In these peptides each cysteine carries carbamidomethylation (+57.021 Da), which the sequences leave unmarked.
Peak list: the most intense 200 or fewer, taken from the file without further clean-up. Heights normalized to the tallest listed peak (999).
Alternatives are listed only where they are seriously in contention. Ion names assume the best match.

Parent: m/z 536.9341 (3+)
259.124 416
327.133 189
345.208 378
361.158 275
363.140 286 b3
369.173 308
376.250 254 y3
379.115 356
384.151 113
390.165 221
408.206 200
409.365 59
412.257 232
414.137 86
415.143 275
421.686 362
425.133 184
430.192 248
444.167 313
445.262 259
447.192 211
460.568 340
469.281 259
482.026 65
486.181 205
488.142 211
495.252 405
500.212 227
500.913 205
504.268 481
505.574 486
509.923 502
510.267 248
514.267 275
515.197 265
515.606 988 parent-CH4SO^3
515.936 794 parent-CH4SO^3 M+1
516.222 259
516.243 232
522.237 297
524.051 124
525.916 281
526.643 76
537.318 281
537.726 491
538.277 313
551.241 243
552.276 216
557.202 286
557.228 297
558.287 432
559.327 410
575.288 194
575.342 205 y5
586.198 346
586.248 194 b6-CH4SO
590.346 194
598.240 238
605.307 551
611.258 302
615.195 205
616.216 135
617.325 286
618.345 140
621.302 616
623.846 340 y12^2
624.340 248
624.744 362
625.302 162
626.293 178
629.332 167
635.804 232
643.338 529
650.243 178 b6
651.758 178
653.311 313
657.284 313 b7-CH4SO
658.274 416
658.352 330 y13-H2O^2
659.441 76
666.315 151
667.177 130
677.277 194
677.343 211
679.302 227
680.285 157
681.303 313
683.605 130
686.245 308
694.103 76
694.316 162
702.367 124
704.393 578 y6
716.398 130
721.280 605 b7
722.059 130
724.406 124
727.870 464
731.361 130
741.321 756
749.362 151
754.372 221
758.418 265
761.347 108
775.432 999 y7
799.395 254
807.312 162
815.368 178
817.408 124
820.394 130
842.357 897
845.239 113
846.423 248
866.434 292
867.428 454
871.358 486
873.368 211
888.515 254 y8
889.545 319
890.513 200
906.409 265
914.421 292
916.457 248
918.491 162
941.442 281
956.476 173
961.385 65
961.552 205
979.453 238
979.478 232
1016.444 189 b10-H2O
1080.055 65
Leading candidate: M[+15.9949]QSTDAALAEQATKK (90%)
Molecular formula: C65H113N19O26S
Calculated monoisotopic mass: 1607.7825 Da
Precursor error: -1.3 ppm
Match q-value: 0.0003
Residues the ladder does not order: M1-S3, T4-A6, Q11-A12, T13-K15

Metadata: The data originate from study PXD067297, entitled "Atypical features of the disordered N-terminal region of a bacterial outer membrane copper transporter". The sample was taken from Caulobacter vibrioides NA1000. Sample details: strain: NA1000; medium: PYE. Proteins were digested with trypsin. The instrument in this experiment was timsTOF Pro.